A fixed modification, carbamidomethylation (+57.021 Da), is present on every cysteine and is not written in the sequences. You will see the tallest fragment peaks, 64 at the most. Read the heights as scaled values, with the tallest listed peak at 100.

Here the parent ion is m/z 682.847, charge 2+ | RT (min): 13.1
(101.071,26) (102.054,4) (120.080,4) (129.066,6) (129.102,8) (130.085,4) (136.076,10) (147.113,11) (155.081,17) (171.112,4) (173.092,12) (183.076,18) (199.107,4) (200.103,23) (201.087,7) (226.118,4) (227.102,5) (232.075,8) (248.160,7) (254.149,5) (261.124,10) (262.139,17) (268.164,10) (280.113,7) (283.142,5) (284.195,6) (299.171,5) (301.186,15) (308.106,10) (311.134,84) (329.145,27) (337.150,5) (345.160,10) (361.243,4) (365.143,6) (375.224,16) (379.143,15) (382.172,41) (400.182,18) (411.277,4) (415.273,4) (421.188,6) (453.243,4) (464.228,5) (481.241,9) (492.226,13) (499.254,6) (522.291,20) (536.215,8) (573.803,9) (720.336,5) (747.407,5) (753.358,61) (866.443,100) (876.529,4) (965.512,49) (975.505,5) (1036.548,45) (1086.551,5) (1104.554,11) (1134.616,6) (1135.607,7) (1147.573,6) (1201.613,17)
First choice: EAQAVLACFLDK
Probability correct: 0.99
Also possible: none in contention
PTMs: only the fixed ones; Chemical formula: C60H97N15O19S; Calculated monoisotopic mass: 1363.6806 Da; Share of listed intensity explained: 79%; Cleavages seen: 9 of 11; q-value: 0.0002; Stretches of unproven order: E1-A2, A7-C8
Explained peaks:
(101.071,26)(Q immonium) (102.054,4)(a1) (120.080,4)(F immonium) (129.066,6)(n/a) (129.102,8)(y1-H2O) (130.085,4)(y1-NH3) (136.076,10)(n/a) (147.113,11)(y1) (155.081,17)(n/a) (171.112,4)(int. AV) (173.092,12)(a2) (183.076,18)(b2-H2O) (199.107,4)(n/a) (200.103,23)(int. AQ) (201.087,7)(b2) (226.118,4)(n/a) (227.102,5)(n/a) (232.075,8)(int. AC) (248.160,7)(n/a) (254.149,5)(n/a) (261.124,10)(n/a) (262.139,17)(y2) (268.164,10)(n/a) (280.113,7)(int. CF-CO) (283.142,5)(n/a) (284.195,6)(int. AVL) (299.171,5)(int. QAV) (301.186,15)(n/a) (308.106,10)(int. CF) (311.134,84)(b3-H2O) (329.145,27)(b3) (337.150,5)(n/a) (345.160,10)(int. LAC) (361.243,4)(n/a) (365.143,6)(n/a) (375.224,16)(y3) (379.143,15)(int. ACF) (382.172,41)(b4-H2O) (400.182,18)(b4) (411.277,4)(n/a) (415.273,4)(n/a) (421.188,6)(int. CFL) (453.243,4)(n/a) (464.228,5)(n/a) (481.241,9)(b5-H2O) (492.226,13)(int. LACF) (499.254,6)(b5) (522.291,20)(y4) (536.215,8)(int. CFLD) (573.803,9)(y10-H2O++) (720.336,5)(n/a) (747.407,5)(n/a) (753.358,61)(y6) (866.443,100)(y7) (876.529,4)(n/a) (965.512,49)(y8) (975.505,5)(n/a) (1036.548,45)(y9) (1086.551,5)(n/a) (1104.554,11)(n/a) (1134.616,6)(n/a) (1135.607,7)(n/a) (1147.573,6)(y10-NH3) (1201.613,17)(n/a)

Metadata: Recorded for this sample: material: cells. The proteins underwent trypsin digestion. Acquired on Orbitrap Fusion Lumos.